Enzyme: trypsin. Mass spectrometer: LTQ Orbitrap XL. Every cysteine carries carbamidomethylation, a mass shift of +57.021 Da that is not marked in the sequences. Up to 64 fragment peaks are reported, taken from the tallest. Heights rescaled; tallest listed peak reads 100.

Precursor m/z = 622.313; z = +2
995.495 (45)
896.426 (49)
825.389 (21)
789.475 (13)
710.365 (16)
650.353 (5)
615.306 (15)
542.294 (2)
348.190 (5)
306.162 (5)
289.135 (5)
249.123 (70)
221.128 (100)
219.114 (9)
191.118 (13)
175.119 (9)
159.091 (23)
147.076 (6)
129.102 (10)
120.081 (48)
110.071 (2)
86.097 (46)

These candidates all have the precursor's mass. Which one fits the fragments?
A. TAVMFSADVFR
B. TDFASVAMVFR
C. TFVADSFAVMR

Answer: C
Series b and y, matched ions: 1 for A, 1 for B and 8 for C.

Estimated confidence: 99%
Peaks accounted for:
ion	m/z
y1+	175.119
y2+	306.162
y6+	710.365
y7+	825.389
y8+	896.426
y9+	995.495
b2+	249.123
b3+	348.190
y2-NH3+	289.135
a2+	221.128
int FA-CO	191.118
int FA	219.114
imm. F	120.081